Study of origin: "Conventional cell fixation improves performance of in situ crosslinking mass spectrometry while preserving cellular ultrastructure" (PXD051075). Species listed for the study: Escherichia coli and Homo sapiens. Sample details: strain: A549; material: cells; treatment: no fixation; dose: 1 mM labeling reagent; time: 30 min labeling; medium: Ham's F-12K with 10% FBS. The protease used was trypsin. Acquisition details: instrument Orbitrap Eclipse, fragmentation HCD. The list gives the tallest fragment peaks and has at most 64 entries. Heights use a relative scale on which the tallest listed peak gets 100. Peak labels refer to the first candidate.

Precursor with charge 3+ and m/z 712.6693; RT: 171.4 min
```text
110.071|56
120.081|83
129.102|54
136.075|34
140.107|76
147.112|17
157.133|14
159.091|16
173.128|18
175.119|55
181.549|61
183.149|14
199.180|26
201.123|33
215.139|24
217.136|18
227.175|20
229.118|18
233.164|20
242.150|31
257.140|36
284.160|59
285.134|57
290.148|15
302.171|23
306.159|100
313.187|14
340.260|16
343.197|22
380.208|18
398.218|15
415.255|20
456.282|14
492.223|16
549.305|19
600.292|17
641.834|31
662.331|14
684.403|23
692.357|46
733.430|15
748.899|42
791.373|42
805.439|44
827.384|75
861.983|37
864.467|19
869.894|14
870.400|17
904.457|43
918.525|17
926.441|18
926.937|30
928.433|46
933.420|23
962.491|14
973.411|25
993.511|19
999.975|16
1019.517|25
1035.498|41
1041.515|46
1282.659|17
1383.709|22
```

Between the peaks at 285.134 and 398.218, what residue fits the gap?
The difference is 113.084, which corresponds to leucine or isoleucine (L/I), residue mass 113.084.

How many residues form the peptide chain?
Its length is 17 residues.

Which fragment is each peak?
175.119 y1 +R; 306.159 y2 +M; 662.331 y5 +QLD; 791.373 y6 +E; 904.457 y7 +L; 1035.498 y8 +M; 869.894 y14 2+; 926.441 y15 2+ +I; 999.975 y16 2+ +F; 285.134 b2 +HF; 398.218 b3 +I; 973.411 b8; 380.208 b3-H2O; 257.140 a2; 110.071 immonium H; 120.081 immonium F; 870.400 y14 2+ iso1; 926.937 y15 2+ iso1

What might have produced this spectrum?
HFILDECDKMLEQLDMR (almost certain, 98%)